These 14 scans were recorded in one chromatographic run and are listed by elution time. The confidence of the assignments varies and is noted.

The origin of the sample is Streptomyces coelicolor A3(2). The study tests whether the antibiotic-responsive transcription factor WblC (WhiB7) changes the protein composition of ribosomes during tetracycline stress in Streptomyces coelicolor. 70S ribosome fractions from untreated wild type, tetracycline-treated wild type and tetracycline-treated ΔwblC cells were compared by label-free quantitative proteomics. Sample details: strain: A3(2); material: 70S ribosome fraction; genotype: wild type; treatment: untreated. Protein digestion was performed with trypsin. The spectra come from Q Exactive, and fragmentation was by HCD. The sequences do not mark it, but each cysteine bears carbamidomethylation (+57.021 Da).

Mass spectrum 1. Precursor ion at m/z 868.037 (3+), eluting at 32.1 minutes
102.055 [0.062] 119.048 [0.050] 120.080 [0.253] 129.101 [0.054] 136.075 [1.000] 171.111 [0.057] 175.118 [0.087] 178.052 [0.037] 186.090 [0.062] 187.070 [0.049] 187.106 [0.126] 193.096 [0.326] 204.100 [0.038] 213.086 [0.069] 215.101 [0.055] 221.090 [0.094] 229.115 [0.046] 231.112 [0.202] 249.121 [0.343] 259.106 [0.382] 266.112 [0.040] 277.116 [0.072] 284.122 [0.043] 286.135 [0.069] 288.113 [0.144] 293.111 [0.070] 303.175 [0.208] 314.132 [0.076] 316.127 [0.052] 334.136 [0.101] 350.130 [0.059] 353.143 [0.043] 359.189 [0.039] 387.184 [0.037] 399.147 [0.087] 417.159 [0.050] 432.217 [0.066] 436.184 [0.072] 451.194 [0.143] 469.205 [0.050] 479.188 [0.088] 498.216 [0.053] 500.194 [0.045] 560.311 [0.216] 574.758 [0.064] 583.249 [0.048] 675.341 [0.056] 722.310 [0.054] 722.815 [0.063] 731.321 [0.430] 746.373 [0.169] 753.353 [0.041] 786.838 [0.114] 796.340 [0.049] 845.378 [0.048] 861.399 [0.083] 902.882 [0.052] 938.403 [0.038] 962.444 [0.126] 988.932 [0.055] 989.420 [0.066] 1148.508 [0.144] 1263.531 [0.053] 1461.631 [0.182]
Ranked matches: {"EFGYETADVEPTDGETDADKEQR": 0.99}
Theoretical neutral mass: 2601.0991 Da; Intensity explained: 79%; Protein: Lipoprotein (SCO4885, Q9AK41); Observed mass: 2601.089 Da
Ion assignments:
- a1, 102.06
- imm(F), 120.08
- imm(Y), 136.08
- y1, 175.12
- int(AD), 187.07
- int(DV-CO), 187.11
- int(GY-CO), 193.10
- int(DV), 215.10
- int(GY), 221.09
- int(VE), 229.12
- a2, 249.12
- b2-H2O, 259.11
- b2, 277.12
- int(ADV), 286.14
- int(YE), 293.11
- y2, 303.18
- int(PTD), 314.13
- b3-H2O, 316.13
- b3, 334.14
- int(GYE), 350.13
- int(TADV), 387.18
- int(ETAD), 417.16
- y3, 432.22
- b4-H2O, 479.19
- int(PTDGE), 500.19
- y4, 560.31
- y10++, 574.76
- y5, 675.34
- y13-H2O++, 722.31
- y13-H2O++ M+1, 722.82
- y13++, 731.32
- y6, 746.37
- y14-H2O++, 786.84
- y15++, 845.38
- y7, 861.40
- y16++, 902.88
- y17++, 938.40
- y8, 962.44
- y18++, 988.93
- y10, 1148.51
- y11, 1263.53
- y13, 1461.63

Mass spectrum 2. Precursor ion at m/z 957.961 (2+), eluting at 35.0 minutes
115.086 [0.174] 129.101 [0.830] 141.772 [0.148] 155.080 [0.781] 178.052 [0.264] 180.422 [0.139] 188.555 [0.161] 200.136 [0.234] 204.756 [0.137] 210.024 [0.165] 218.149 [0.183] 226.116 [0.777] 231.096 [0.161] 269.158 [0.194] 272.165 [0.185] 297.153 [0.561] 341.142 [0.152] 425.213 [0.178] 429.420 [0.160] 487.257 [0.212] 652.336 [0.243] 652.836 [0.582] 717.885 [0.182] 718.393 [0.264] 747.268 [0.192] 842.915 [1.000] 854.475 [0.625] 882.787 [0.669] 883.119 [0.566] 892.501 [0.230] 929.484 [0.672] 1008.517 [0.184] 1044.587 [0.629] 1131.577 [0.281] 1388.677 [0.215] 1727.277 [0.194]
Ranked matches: {"TEPGAAGAETTPDLATDVAK": 0.90}
Theoretical neutral mass: 1913.9218 Da; Intensity explained: 41%; Protein: Oligopeptide-binding lipoprotein (SCO5477, O86572); Observed mass: 1913.907 Da
Ion assignments:
- y1-H2O, 129.10
- y2-H2O, 200.14
- y2, 218.15
- int(PGA), 226.12
- b2, 231.10
- int(PGAA), 297.15
- int(PGAAGA), 425.21
- y18++, 842.92
- y9, 929.48
- y11, 1131.58
- y14, 1388.68

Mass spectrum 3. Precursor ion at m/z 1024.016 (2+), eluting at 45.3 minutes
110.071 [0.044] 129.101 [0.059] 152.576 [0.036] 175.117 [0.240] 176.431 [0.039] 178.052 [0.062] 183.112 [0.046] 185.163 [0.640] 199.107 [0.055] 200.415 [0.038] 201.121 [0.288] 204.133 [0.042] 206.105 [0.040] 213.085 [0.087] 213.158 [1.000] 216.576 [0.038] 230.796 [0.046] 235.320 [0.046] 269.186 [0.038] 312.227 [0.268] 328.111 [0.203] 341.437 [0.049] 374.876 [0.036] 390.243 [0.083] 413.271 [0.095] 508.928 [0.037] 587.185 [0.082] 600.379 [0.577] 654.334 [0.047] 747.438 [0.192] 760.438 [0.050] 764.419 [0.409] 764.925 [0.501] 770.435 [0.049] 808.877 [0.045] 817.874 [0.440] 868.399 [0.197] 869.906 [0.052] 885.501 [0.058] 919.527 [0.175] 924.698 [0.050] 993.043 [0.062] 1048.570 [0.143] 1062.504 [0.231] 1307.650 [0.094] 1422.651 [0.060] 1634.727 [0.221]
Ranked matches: {"IVVTPDDGSDETAFPISKR": 0.99}
Theoretical neutral mass: 2046.0269 Da; Intensity explained: 71%; Protein: DNA-directed RNA polymerase subunit beta' (rpoC, Q8CJT1); Observed mass: 2046.017 Da
Ion assignments:
- y1, 175.12
- int(VT-H2O), 183.11
- a2, 185.16
- int(TP), 199.11
- int(VT), 201.12
- int(PD), 213.09
- b2, 213.16
- b3, 312.23
- int(PDD), 328.11
- y3, 390.24
- b4, 413.27
- int(PDDGSD), 587.19
- y5, 600.38
- y12++, 654.33
- y6, 747.44
- y15-H2O++, 808.88
- y15++, 817.87
- y16++, 868.40
- y8, 919.53
- y9, 1048.57
- y12, 1307.65
- y13, 1422.65
- y15, 1634.73

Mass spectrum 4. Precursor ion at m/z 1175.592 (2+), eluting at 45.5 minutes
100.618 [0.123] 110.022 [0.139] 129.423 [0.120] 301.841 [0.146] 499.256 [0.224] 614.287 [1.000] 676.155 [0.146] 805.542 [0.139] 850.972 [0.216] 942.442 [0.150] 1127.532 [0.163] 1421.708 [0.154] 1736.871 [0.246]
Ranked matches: {"IRGGDDPLDASSVHPEAYPVVR": 0.60}
Observed mass: 2349.169 Da
Ion assignments:
- b5, 499.26
- b6, 614.29
- y16, 1736.87

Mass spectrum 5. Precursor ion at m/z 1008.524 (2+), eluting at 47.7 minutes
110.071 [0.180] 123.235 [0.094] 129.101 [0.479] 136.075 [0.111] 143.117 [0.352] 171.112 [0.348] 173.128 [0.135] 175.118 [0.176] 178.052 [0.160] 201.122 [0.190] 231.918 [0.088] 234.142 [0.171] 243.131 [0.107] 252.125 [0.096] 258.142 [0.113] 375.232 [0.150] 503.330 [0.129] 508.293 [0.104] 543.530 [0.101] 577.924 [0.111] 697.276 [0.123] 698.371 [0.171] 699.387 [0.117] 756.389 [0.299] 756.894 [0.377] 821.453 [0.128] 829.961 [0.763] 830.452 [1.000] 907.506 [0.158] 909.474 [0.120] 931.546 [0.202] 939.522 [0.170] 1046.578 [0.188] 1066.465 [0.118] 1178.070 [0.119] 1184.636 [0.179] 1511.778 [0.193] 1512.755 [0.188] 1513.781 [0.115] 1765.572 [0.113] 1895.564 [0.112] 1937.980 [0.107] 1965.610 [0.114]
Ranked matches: {"SIGVGQYQHDLSEVKLSR": 0.90}
Theoretical neutral mass: 2015.0436 Da; Intensity explained: 18%; Protein: Transcriptional accessory protein (SCO6743, Q9X7P9); Observed mass: 2015.033 Da
Ion assignments:
- imm(H), 110.07
- imm(Y), 136.08
- a2, 173.13
- y1, 175.12
- b2, 201.12
- b3, 258.14
- y3, 375.23
- y4, 503.33
- y8, 931.55
- y9, 1046.58

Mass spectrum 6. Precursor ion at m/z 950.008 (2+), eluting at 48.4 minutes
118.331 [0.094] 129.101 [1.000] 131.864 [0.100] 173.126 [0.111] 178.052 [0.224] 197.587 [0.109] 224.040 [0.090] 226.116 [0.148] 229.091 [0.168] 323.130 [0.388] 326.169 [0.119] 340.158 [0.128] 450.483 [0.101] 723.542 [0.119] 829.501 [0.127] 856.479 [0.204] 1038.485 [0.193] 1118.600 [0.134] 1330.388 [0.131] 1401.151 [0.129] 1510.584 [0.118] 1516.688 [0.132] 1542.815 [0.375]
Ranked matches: {"NNKPVEVATAESLQASLK": 0.60}
Observed mass: 1898.001 Da
Ion assignments:
- y1-H2O, 129.10
- b2, 229.09
- b3-NH3, 340.16
- y11, 1118.60
- y15, 1542.82

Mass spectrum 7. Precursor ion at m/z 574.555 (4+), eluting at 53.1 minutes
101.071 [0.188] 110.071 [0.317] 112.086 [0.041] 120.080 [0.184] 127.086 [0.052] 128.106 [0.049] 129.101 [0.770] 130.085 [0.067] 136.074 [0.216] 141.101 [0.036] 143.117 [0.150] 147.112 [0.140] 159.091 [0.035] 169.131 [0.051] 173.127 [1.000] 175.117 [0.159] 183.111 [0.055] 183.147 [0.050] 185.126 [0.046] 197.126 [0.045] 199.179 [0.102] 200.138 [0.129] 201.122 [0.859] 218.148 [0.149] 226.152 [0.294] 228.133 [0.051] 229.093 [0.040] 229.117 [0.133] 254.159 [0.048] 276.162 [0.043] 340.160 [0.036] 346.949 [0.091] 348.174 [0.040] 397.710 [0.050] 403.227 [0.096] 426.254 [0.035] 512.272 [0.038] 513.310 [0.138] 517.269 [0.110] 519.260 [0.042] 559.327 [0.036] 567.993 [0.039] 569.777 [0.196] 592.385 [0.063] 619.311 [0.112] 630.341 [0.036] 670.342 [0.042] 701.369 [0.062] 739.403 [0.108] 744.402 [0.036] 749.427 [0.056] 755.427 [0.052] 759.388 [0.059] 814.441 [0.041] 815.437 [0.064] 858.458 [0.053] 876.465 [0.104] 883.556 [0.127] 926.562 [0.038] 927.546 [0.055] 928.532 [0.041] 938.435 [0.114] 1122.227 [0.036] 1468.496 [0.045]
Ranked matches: {"TVTVGVRPEHFDVVELNGGAAK": 0.90}
Theoretical neutral mass: 2294.2019 Da; Intensity explained: 55%; Protein: Diacetylchitobiose uptake system ATP-binding protein MsiK (msiK, Q9L0Q1); Observed mass: 2294.191 Da
Ion assignments:
- imm(H), 110.07
- imm(R-NH3), 112.09
- imm(F), 120.08
- y1-H2O, 129.10
- y1-NH3, 130.09
- y1, 147.11
- a2, 173.13
- b2-H2O, 183.11
- y2-H2O, 200.14
- b2, 201.12
- y2, 218.15
- int(LN), 228.13
- int(NGG), 229.09
- int(VE), 229.12
- int(RP), 254.16
- y5, 403.23
- y6, 517.27
- y8, 759.39
- y9, 858.46

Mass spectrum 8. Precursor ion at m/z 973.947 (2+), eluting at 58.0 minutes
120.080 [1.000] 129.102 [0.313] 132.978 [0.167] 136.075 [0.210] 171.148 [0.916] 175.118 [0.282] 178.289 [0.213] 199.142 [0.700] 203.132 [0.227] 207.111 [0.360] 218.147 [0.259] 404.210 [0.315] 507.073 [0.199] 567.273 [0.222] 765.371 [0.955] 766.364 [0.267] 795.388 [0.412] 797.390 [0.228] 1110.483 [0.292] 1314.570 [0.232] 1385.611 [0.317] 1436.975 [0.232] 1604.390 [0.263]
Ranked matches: {"VVESFAGFTDEPTYADAK": 0.90}
Theoretical neutral mass: 1945.8945 Da; Intensity explained: 67%; Protein: ATP synthase gamma chain (atpG, Q9K4D4); Observed mass: 1945.879 Da
Ion assignments:
- imm(F), 120.08
- y1-H2O, 129.10
- imm(Y), 136.08
- a2, 171.15
- b2, 199.14
- y2, 218.15
- y4, 404.21
- y5, 567.27
- y7, 765.37
- y10, 1110.48
- y12, 1314.57
- y13, 1385.61

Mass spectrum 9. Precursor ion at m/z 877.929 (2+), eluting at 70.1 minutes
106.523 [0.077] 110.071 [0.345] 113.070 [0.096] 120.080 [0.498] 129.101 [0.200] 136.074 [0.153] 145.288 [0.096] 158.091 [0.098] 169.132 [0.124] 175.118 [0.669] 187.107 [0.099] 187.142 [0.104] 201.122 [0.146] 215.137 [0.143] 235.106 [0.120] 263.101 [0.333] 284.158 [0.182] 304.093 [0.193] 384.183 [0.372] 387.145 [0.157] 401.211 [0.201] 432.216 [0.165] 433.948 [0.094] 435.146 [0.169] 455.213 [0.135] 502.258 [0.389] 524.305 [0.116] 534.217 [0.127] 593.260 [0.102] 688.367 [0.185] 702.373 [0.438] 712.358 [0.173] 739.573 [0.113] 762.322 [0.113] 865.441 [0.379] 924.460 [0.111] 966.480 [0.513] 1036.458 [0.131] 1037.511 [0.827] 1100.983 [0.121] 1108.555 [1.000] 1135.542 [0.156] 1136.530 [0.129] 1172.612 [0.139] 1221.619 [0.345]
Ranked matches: {"GDVDFIAATYSITPER": 0.99}
Theoretical neutral mass: 1753.8523 Da; Intensity explained: 63%; Protein: Glutamate binding protein (gluB, O50494); Observed mass: 1753.843 Da
Ion assignments:
- imm(F), 120.08
- imm(Y), 136.07
- y1-NH3, 158.09
- y1, 175.12
- int(IT-CO), 187.14
- int(SI), 201.12
- int(IT), 215.14
- int(DF-CO), 235.11
- int(DF), 263.10
- y3-NH3, 384.18
- b4, 387.15
- y3, 401.21
- y4, 502.26
- b5, 534.22
- y6, 702.37
- y7, 865.44
- y8, 966.48
- y9, 1037.51
- y10, 1108.56

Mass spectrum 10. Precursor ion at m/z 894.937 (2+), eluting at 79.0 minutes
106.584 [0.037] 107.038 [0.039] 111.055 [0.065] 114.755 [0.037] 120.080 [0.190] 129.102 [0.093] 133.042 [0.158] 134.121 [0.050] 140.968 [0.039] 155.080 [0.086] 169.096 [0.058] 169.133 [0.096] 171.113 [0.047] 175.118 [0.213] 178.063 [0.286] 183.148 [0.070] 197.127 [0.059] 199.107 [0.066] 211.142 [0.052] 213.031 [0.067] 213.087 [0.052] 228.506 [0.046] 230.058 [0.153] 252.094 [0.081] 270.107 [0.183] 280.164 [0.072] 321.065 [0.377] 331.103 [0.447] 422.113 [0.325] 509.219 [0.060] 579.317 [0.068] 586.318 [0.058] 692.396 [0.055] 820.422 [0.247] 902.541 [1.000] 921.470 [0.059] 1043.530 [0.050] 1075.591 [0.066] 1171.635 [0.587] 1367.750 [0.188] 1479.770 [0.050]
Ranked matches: {"CCTPVPGDPIIGFVTR": 0.90}
Theoretical neutral mass: 1787.8699 Da; Intensity explained: 64%; Protein: GTP pyrophosphokinase (relA, P52560); Observed mass: 1787.859 Da
Ion assignments:
- imm(F), 120.08
- a1, 133.04
- int(PG), 155.08
- int(PV-CO), 169.13
- int(IG), 171.11
- y1, 175.12
- int(PI-CO), 183.15
- int(PV), 197.13
- int(TP), 199.11
- int(PI), 211.14
- int(PGD), 270.11
- b2, 321.07
- b3, 422.11
- y5, 579.32
- y11++, 586.32
- y6, 692.40
- y8, 902.54
- y11, 1171.64
- y13, 1367.75

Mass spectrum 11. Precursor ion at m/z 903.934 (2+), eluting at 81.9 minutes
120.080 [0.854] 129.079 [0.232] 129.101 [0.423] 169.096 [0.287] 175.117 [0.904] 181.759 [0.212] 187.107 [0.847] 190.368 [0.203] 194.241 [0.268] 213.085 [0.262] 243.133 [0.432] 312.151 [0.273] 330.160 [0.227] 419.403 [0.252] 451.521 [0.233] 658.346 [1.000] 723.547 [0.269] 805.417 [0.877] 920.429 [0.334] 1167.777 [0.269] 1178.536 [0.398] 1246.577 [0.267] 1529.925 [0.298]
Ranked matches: {"SVLESIEEDFPESVAR": 0.90}
Theoretical neutral mass: 1805.8683 Da; Intensity explained: 64%; Protein: Exopolysaccharide phosphotransferase SCO2592 (SCO2592, Q9L1I4); Observed mass: 1805.853 Da
Ion assignments:
- imm(F), 120.08
- b2-H2O, 169.10
- y1, 175.12
- b2, 187.11
- int(LE), 243.13
- y6, 658.35
- y7, 805.42
- y8, 920.43
- y10, 1178.54
- b11, 1246.58

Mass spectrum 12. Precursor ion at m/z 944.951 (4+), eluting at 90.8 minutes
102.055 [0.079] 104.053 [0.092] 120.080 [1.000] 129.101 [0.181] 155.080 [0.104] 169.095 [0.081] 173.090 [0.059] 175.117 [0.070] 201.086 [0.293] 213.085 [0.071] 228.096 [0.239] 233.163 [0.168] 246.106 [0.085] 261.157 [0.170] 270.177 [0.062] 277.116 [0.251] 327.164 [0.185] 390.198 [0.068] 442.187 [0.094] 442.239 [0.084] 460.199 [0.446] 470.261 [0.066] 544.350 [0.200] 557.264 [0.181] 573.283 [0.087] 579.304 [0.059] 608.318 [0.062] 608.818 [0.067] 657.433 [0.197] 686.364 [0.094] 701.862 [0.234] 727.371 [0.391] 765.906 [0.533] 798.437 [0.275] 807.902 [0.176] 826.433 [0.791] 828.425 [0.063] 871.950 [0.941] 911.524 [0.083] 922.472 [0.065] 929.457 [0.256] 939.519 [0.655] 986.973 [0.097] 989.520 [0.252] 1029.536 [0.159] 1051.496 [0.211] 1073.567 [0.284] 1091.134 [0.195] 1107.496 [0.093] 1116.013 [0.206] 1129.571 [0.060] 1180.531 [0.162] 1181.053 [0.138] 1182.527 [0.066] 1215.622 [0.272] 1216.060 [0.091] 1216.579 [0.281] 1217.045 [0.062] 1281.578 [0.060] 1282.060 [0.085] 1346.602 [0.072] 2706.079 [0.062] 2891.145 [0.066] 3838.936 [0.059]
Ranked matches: {"GRIDDLGVLFEMAEEEDDPDTRAEAESELAAVRK": 0.90}
Theoretical neutral mass: 3775.7847 Da; Intensity explained: 72%; Protein: Peptide chain release factor 2 (prfB, Q53915); Observed mass: 3775.775 Da
Ion assignments:
- imm(E), 102.06
- imm(M), 104.05
- imm(F), 120.08
- y1-H2O, 129.10
- int(AE-CO), 173.09
- int(AE), 201.09
- int(DP), 213.09
- int(LF-CO), 233.16
- int(LF), 261.16
- int(LGV), 270.18
- int(FE), 277.12
- b6-NH3++, 327.16
- int(LFE), 390.20
- b4, 442.24
- b9++, 470.26
- y5, 544.35
- b5, 557.26
- b11++, 608.32
- b11++ M+1, 608.82
- y6, 657.43
- b7, 727.37
- y14++, 765.91
- a8, 798.44
- b8, 826.43
- y16++, 871.95
- a9, 911.52
- y17++, 929.46
- b9, 939.52
- y18++, 986.97
- y19++, 1051.50
- y10, 1073.57
- y20-NH3++, 1107.50
- y20++, 1116.01
- y21++, 1180.53
- b11, 1215.62
- y22++, 1216.06
- y23++, 1281.58

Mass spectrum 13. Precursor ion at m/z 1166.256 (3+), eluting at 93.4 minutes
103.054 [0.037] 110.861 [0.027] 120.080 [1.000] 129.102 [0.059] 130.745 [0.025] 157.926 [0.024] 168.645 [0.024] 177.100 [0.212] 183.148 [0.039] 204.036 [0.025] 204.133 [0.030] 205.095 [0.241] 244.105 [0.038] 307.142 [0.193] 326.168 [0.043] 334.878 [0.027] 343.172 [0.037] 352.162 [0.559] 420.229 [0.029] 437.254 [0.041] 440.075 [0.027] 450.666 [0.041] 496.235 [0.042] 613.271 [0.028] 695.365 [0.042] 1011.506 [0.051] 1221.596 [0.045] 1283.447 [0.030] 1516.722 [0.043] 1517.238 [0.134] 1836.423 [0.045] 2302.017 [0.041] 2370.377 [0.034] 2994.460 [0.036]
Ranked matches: {"GFFLPLDGTEALAEQDKFQPNLIEQAKYEGK": 0.60}
Observed mass: 3495.746 Da
Ion assignments:
- imm(F), 120.08
- y1-H2O, 129.10
- a2, 177.10
- y2, 204.13
- b2, 205.10
- int(PLD), 326.17
- b3, 352.16
- y4, 496.24
- y6, 695.37

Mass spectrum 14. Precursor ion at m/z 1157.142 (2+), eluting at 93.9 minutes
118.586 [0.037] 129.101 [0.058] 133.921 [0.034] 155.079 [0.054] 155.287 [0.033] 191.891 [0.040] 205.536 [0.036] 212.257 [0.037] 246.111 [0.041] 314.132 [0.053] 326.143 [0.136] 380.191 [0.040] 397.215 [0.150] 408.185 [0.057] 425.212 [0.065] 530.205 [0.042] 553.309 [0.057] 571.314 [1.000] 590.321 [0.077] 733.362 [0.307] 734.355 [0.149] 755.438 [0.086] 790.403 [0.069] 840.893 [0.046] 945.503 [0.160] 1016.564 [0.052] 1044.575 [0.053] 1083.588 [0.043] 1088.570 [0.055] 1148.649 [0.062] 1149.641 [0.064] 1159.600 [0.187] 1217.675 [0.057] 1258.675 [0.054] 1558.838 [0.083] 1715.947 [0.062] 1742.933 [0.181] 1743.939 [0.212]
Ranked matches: {"RYAGIGDVIVATVKDAIPGGNVK": 0.60}
Observed mass: 2312.269 Da
Ion assignments:
- y1-H2O, 129.10
- int(PG), 155.08
- int(PGGN), 326.14
- int(PGGNV), 425.21
- y6, 571.31
- b7, 733.36
- y8, 755.44
- b9, 945.50
- b10, 1044.58
- parent-NH3++, 1148.65
- b15, 1558.84
- b17, 1742.93
- b17 M+1, 1743.94